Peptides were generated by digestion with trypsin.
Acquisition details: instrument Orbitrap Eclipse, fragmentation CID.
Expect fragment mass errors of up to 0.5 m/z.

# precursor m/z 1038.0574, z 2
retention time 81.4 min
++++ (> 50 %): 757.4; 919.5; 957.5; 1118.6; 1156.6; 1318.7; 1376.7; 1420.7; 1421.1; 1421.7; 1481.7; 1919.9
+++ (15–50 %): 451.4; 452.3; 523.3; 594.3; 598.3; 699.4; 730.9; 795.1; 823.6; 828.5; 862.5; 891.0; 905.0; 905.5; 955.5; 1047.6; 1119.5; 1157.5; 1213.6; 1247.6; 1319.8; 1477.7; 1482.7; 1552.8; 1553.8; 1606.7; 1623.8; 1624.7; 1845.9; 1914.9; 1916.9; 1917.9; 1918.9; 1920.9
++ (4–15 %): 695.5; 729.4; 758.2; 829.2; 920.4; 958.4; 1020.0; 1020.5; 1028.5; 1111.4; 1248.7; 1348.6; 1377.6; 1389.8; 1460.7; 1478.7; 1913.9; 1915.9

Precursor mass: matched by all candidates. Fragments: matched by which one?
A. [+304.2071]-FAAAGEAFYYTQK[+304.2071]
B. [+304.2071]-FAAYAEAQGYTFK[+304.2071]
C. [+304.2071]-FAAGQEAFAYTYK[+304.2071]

It's B: [+304.2071]-FAAYAEAQGYTFK[+304.2071].

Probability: 99%
Assignments: 919.5 y5, 957.5 b6, 1318.7 y9, 1156.6 b8, 757.4 b4, 1118.6 y7, 1481.7 y10, 1376.7 b10, 699.4 y3, 828.5 b5, 594.3 b3, 1623.8 y12, 1247.6 y8, 598.3 y2, 452.3 b1, 1552.8 y11, 451.4 y1, 1477.7 b11, 523.3 b2, 1213.6 b9, 1606.7 b12-H2O, 1319.8 y9 iso1, 1157.5 b8 iso1, 1482.7 y10 iso1, 1047.6 y6, 1119.5 y7 iso1, 1553.8 y11 iso1, 862.5 y4, 1348.6 a10, 1377.6 b10 iso1, 1028.5 b7, 1460.7 b11-NH3, 729.4 a4, 1478.7 b11 iso1, 958.4 b6 iso1, 920.4 y5 iso1, 1248.7 y8 iso1, 758.2 b4 iso1